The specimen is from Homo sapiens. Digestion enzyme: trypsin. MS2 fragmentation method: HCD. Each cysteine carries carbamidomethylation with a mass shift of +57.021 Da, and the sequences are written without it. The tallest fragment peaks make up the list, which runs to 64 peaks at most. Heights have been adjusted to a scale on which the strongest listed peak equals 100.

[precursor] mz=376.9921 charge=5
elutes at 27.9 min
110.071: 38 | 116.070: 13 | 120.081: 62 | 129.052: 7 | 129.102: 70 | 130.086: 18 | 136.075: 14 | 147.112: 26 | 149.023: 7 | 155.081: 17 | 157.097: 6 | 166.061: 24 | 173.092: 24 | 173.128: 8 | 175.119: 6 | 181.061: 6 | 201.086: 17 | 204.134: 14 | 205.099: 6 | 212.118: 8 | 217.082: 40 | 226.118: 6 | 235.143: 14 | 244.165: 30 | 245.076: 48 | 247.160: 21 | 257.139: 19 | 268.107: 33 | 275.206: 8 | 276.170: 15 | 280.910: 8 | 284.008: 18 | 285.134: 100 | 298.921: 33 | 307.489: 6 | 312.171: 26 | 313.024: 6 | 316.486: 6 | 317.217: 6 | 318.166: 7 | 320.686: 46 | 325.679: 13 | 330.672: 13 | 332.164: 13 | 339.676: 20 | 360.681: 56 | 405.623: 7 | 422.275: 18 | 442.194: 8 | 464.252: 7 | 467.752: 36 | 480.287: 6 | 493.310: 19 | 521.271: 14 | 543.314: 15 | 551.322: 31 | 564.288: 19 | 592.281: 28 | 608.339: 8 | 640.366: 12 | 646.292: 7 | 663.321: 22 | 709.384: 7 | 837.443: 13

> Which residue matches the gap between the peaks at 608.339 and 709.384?
Difference 101.045, in line with threonine (T) (residue mass 101.048).

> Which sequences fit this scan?
FHPDKNHAPGATDAFKK
Posterior probability: 99%

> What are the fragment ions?
110.071 = imm. H | 120.081 = imm. F | 129.102 = y1-H2O | 130.086 = y1-NH3 | 147.112 = y1 | 226.118 = internal APG | 247.160 = y4++ | 257.139 = a2 | 275.206 = y2 | 285.134 = b2 | 312.171 = y9+++ | 316.486 = b8+++ | 422.275 = y3 | 442.194 = internal PGATD | 467.752 = y9++ | 493.310 = y4 | 592.281 = internal PDKNH | 608.339 = y5 | 663.321 = internal PDKNHA | 709.384 = y6 | 837.443 = y8

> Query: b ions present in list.
b2 and b8.

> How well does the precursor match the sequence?
m/z (calc) = 376.9939; error = -4.7 ppm.

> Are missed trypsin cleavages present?
It contains 2, located after K5 and K16.